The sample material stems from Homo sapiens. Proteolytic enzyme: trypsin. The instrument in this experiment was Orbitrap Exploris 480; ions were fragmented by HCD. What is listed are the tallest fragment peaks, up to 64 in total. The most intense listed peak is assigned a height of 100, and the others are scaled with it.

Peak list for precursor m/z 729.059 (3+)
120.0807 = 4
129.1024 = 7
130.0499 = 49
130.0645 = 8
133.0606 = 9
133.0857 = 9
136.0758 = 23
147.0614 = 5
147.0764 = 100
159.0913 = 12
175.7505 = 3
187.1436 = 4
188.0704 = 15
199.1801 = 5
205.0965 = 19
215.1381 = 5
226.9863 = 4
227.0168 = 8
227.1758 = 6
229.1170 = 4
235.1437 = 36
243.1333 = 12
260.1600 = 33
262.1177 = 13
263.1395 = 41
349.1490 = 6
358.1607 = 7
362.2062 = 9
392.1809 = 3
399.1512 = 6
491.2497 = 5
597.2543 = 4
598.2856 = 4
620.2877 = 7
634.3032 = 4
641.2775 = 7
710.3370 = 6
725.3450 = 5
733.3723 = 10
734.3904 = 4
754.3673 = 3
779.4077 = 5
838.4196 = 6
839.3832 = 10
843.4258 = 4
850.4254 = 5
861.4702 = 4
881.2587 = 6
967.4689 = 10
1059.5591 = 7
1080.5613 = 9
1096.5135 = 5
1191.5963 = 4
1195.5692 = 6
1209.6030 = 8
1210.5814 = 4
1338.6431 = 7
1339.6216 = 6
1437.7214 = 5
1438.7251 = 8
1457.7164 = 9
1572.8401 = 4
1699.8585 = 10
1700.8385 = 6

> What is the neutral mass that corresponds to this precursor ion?
The calculation (m/z − 1.00728) × 3 returns 2184.155 Da.

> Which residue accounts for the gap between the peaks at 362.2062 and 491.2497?
Difference 129.0435, in line with glutamate (E) (residue mass 129.0426).

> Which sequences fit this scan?
VYVEELKPTPEGDLEILLQ (prob. 0.99)

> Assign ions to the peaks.
y1-17 130.0499 | imm. Y 136.0758 | y1 147.0764 | IL-28 internal 199.1801 | IL internal 227.1758 | VE internal 229.1170 | a2 235.1437 | y2-17 243.1333 | y2 260.1600 | b2 263.1395 | VEE internal 358.1607 | b3 362.2062 | YVE internal 392.1809 | PEGD internal 399.1512 | b4 491.2497 | PTPEGD internal 597.2543 | b5 620.2877 | PEGDLE internal 641.2775 | b6 733.3723 | b15^2 850.4254 | b7 861.4702 | b9 1059.5591 | b13 1457.7164 | b15 1699.8585

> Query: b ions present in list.
b2, b3, b4, b5, b6, b7, b9, b13 and b15.

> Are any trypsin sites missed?
There are none.

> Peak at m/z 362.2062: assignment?
It is b3 at m/z 362.2062: the first 3 residues (VYV), charge 1+.